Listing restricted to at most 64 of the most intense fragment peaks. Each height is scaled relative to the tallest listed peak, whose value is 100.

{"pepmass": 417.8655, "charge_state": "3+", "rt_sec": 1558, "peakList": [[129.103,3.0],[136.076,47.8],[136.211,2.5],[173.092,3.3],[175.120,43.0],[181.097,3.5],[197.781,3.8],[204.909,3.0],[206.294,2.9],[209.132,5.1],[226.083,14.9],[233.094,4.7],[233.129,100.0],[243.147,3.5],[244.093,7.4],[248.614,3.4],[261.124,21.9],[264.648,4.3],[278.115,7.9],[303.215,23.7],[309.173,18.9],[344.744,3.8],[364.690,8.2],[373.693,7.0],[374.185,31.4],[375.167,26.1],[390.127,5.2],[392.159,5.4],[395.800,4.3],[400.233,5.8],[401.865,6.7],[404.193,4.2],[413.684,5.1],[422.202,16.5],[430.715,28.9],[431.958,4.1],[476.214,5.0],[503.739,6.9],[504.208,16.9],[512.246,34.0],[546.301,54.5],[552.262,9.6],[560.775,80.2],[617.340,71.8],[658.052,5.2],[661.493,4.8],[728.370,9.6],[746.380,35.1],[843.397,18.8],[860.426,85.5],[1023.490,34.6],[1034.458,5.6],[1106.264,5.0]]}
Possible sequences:
  MPYNEAENKR (confident)
Formula: C52H82N16O18S; Monoisotopic mass: 1250.5714 Da; Precursor mass error: +2.6 ppm; Share of listed intensity explained: 91%; Bond coverage: 9 of 9; Protein match: tRNA dimethylallyltransferase (TRIT1, Q9H3H1); Protein's organism: Homo sapiens; Observed mass: 1250.575 Da; Order not fixed by the main ion series: none
Identified fragments:
136.076 imm. Y
175.120 y1
209.132 y3^2+
226.083 NE-H2O internal
233.129 PY-CO internal
243.147 NK internal
244.093 NE internal
261.124 PY internal
264.648 y4-H2O^2+
278.115 YN internal
303.215 y2
309.173 y5^2+
364.690 y6-H2O^2+
373.693 y6^2+
374.185 y9^3+
375.167 PYN internal
392.159 b3
400.233 y3-NH3
422.202 y7-NH3^2+
430.715 y7^2+
503.739 y8-NH3^2+
504.208 PYNE internal
512.246 y8^2+
546.301 y4
552.262 y9-NH3^2+
560.775 y9^2+
617.340 y5
728.370 y6-H2O
746.380 y6
843.397 y7-NH3
860.426 y7
1023.490 y8

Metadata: The sample under study is from Homo sapiens. The proteins had been digested by trypsin. Fragmentation by HCD.